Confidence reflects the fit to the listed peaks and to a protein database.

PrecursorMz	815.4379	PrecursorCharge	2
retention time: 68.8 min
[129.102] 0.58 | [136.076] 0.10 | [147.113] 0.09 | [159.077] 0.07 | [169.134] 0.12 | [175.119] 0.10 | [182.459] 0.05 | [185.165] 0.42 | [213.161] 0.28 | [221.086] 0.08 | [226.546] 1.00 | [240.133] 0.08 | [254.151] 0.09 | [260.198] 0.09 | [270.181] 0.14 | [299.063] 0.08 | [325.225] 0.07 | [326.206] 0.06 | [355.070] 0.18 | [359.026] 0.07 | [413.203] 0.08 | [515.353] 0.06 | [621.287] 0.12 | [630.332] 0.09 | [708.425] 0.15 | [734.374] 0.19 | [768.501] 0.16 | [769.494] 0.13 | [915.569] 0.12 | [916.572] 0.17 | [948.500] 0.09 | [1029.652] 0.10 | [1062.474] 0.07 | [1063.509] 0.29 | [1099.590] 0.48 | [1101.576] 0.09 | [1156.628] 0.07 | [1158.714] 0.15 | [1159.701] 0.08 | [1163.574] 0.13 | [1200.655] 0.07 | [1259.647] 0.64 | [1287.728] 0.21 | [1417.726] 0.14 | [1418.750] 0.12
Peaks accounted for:
175.119 → y1
621.287 → y5
734.374 → y6
948.500 → y8
1259.647 → y11
630.332 → y11^2
1417.726 → y13
213.161 → b2
270.181 → b3
185.165 → a2
413.203 → internal TPVD
Best match: VLGTPVDTIITTEDR
Match probability: 99%
PTMs: none; Monoisotopic mass: 1628.8621 Da; Cleavages seen: 7 of 14; From protein: Uncharacterized protein (FOMPIDRAFT_100664, S8F3K6); Residues: 593-607

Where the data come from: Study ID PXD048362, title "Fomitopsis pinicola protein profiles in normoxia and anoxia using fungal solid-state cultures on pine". Species of origin: Fomitopsis pinicola. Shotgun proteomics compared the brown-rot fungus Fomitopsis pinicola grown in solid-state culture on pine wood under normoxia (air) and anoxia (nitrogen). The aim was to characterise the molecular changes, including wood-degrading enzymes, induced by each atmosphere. Enzymatic digestion was performed using trypsin. The spectra were recorded on Orbitrap Exploris 480.